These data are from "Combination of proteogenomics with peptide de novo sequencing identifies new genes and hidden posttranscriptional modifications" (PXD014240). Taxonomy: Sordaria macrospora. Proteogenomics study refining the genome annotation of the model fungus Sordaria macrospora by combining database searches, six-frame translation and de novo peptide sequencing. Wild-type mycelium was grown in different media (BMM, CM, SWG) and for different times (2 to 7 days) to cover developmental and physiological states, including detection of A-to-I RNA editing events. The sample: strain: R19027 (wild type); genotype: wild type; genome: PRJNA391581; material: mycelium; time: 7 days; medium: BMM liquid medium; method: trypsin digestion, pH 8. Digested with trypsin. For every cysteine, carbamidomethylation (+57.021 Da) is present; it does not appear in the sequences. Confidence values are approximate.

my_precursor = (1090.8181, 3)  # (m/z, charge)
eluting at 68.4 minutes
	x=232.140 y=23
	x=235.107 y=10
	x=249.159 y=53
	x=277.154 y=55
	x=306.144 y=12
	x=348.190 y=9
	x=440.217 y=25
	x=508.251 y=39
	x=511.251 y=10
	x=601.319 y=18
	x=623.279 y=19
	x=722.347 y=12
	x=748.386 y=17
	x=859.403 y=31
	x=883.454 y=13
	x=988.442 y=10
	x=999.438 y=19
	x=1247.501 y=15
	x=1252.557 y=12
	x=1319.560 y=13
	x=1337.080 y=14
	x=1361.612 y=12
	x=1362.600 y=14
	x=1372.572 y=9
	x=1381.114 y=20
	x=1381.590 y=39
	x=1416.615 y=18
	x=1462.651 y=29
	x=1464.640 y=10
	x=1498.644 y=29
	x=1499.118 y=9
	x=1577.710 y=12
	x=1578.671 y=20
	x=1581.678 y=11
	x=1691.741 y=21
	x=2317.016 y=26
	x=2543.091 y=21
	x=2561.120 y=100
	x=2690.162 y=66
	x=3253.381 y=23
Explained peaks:
b2	277.154
a2	249.159
y4	508.251
y7	859.403
y13	1462.651
y21	2317.016
b3	440.217
y2	232.140
y24-17	2543.091
y5	623.279
b12	1247.501
y6	722.347
int(YAA)	306.144
y12	1361.612
int(YA)	235.107
y8	988.442
b4	511.251
int(LYA)	348.190
Suggested sequence: YLYAAEGGEGVDAYVIDTGTNTEHVDFEGR, carrying a sodium ion in place of a proton (+21.982 Da) at an undetermined site 40%
Precursor neutral mass: 3269.432 Da